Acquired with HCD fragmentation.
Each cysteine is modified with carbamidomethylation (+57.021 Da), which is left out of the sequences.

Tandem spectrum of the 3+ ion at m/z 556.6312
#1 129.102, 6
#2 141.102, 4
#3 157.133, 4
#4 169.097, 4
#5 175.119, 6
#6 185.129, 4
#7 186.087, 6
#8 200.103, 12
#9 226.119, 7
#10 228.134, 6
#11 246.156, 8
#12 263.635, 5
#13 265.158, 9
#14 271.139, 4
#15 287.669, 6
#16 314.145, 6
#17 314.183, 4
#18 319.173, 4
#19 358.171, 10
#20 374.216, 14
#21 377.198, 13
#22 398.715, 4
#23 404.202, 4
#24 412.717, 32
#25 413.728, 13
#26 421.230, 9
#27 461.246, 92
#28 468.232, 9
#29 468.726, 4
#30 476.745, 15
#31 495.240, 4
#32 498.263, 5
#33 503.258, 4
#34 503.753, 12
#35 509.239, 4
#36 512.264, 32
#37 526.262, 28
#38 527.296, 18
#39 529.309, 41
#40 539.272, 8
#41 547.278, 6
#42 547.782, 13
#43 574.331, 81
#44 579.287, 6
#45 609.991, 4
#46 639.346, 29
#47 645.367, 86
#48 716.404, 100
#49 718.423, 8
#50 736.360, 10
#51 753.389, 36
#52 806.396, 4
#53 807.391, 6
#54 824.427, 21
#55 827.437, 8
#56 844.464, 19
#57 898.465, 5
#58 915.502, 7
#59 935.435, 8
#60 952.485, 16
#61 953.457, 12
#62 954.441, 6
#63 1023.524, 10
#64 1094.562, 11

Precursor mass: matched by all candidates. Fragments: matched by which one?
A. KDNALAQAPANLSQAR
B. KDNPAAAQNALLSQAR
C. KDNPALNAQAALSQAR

Answer C: KDNPALNAQAALSQAR.

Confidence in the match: secure
Identified fragments: 716.404 (y(7)), 461.246 (y(4)), 645.367 (y(6)), 574.331 (y(5)), 753.389 (b(7)), 412.717 (b(8)++), 512.264 (b(10)++), 639.346 (b(6)), 526.262 (b(5)), 824.427 (b(8)), 844.464 (y(8)), 952.485 (b(9)), 476.745 (b(9)++), 374.216 (y(3)), 547.782 (b(11)++), 377.198 (b(7)++), 413.728 (y(8)-H2O++), 503.753 (b(10)-NH3++), 200.103 (internal AQ), 1094.562 (b(11)), 358.171 (b(3)), 736.360 (b(7)-NH3), 1023.524 (b(10)), 468.232 (b(9)-NH3++), 827.437 (y(8)-NH3), 246.156 (y(2)), 539.272 (b(11)-NH3++), 915.502 (y(9)), 226.119 (b(2)-H2O), 287.669 (y(5)++), 228.134 (internal LN), 175.119 (y(1)), 186.087 (internal NA), 314.145 (internal NAQ), 898.465 (y(9)-NH3), 263.635 (b(5)++), 271.139 (internal AQA), 185.129 (internal AL), 314.183 (y(6)-H2O++), 404.202 (b(8)-NH3++), 503.258 (b(10)-H2O++), 509.239 (b(5)-NH3), 157.133 (internal AL-CO), 169.097 (internal PA), 141.102 (internal PA-CO)